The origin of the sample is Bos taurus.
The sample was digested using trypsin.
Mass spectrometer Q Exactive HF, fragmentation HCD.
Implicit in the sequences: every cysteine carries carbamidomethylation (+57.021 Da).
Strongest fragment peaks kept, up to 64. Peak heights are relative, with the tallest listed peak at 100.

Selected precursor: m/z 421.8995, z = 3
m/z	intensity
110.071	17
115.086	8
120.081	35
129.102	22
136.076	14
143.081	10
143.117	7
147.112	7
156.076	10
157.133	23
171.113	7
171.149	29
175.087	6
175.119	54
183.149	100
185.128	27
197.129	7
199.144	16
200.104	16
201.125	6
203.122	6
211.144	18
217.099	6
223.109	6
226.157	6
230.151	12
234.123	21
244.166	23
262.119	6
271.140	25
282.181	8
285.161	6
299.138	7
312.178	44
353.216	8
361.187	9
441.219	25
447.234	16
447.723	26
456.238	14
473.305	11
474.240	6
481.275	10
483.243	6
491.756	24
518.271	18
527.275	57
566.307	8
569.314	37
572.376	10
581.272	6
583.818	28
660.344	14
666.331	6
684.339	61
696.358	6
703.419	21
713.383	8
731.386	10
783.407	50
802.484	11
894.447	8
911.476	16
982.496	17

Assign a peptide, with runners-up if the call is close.
PIAAQVDKEHR (0.99)

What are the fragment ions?
175.119: y1, 312.178: y2, 441.219: y3, 569.314: y4, 285.161: y4(2+), 684.339: y5, 783.407: y6, 911.476: y7, 456.238: y7(2+), 982.496: y8, 491.756: y8(2+), 527.275: y9(2+), 583.818: y10(2+), 211.144: b2, 282.181: b3, 353.216: b4, 481.275: b5, 666.331: y5-18, 894.447: y7-17, 447.234: y7-18(2+), 447.723: y7-17(2+), 483.243: y8-17(2+), 518.271: y9-18(2+), 183.149: a2, 115.086: int(AA-28), 143.081: int(AA), 157.133: int(IA-28), 185.128: int(IA), 200.104: int(AQ), 271.140: int(AAQ), 110.071: H immonium